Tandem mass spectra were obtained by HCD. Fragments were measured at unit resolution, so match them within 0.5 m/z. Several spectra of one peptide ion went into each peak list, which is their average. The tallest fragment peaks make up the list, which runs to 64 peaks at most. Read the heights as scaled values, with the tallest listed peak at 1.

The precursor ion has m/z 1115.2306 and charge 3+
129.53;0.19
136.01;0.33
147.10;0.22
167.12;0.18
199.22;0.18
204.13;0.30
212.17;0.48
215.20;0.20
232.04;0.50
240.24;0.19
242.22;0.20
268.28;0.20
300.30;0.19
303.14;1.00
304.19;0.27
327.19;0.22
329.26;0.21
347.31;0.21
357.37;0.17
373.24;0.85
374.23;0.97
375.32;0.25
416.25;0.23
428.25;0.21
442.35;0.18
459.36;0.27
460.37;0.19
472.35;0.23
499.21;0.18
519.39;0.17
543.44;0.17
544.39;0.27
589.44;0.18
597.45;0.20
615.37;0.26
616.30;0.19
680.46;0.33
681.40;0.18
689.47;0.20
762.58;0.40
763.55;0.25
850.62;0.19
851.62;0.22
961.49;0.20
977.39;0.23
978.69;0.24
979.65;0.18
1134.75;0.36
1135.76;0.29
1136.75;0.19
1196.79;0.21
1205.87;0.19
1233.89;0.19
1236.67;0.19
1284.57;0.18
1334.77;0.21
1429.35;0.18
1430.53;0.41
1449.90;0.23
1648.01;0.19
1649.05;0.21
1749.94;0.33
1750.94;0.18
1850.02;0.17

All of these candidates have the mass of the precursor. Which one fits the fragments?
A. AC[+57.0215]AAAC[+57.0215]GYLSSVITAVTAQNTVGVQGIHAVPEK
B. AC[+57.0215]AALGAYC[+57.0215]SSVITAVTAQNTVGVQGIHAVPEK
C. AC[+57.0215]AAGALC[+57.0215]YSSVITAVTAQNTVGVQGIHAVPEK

B, that is, AC[+57.0215]AALGAYC[+57.0215]SSVITAVTAQNTVGVQGIHAVPEK. Tally of matched b and y ions: 15 for A, 17 for B and 15 for C.

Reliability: secure
Fragment assignments:
* 147.10 = y1+
* 373.24 = y3+
* 472.35 = y4+
* 543.44 = y5+
* 680.46 = y6+
* 850.62 = y8+
* 978.69 = y9+
* 1134.75 = y11+
* 1233.89 = y12+
* 1334.77 = y13+
* 1648.01 = y16+
* 1429.35 = y28++
* 232.04 = b2+
* 303.14 = b3+
* 374.23 = b4+
* 544.39 = b6+
* 615.37 = b7+
* 961.49 = y9-NH3+
* 1749.94 = b18-H2O+
* 204.13 = a2+
* 459.36 = a5+
* 136.01 = Y immonium
* 375.32 = b4+ isotope
* 681.40 = y6+ isotope
* 979.65 = y9+ isotope
* 1135.76 = y11+ isotope
* 1649.05 = y16+ isotope
* 1750.94 = b18-H2O+ isotope